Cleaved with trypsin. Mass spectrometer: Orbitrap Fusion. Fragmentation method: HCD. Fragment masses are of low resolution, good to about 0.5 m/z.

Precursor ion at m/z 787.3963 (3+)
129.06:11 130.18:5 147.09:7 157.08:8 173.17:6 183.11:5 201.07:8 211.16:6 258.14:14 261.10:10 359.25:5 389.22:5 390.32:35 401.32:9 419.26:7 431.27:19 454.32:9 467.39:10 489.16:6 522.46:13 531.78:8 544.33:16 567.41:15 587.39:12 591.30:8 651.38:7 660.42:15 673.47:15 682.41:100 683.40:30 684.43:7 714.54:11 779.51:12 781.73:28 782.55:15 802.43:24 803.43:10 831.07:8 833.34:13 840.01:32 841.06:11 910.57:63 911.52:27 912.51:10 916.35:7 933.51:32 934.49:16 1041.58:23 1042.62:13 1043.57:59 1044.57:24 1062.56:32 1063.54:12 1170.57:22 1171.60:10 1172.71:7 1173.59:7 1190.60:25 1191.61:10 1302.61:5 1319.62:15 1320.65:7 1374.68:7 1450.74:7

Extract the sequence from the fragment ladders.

The 3+ precursor at m/z 787.3963 corresponds to a neutral mass of 2359.167 Da.

For the y series, read from the C-terminus and start from water plus a proton (19.018):
y1 147.09: +128.07 = K/Q
y3 431.27: +284.18 = a gap, perhaps F + H, or H + M(+15.99), or K/Q + R
y4 544.33: +113.06 = L/I
y5 673.47: +129.14 = E
y6 802.43: +128.96 = E
y7 933.51: +131.08 = M
y8 1062.56: +129.05 = E
y9 1190.60: +128.04 = K/Q
y10 1319.62: +129.02 = E
y11 1450.74: +131.12 = M
Delta (MH+ - last y): 909.43 = a stretch of undetermined residues

We read the b series from the N-terminus, starting from a proton (1.007):
b? 454.32: +453.31 = a stretch of undetermined residues
b? 567.41: +113.09 = L/I
b? 682.41: +115.00 = D
b? 779.51: +97.10 = P
b? 910.57: +131.06 = M
b? 1041.58: +131.01 = M
b? 1170.57: +128.99 = E

Result: [gap 453.31]LDPMME(K/Q)EMEEL[gap 284.18](K/Q), incomplete where a mass is shown. I and L are not distinguished.

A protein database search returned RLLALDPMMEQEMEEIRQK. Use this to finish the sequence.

RLLA weighs 453.306, for the gap of 453.31.
RQ weighs 284.160, for the gap of 284.18.
Calculated mass 2359.170 Da; observed 2359.167 Da.

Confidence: secure
Labelled peaks:
ion	m/z
a1+ or y1-H2O+	129.06
y1+	147.09
y2-NH3+	258.14
b7++	390.32
y3+	431.27
b4+	454.32
y7++	467.39
y8++	531.78
y4+	544.33
b5+	567.41
y10-H2O++	651.38
y10++	660.42
y5+	673.47
b6+	682.41
b6+ isotope	683.40
b12++	714.54
b7+	779.51
parent-H2O+++	781.73
y6+	802.43
y6+ isotope	803.43
y13-H2O++	831.07
y13++	840.01
b8+	910.57
b8+ isotope	911.52
y7+	933.51
y7+ isotope	934.49
b9+	1041.58
b9+ isotope	1042.62
b17++	1043.57
y8+	1062.56
y8+ isotope	1063.54
b10+	1170.57
b10+ isotope	1171.60
y9+	1190.60
y9+ isotope	1191.61
y10-NH3+	1302.61
y10+	1319.62
y10+ isotope	1320.65
y11+	1450.74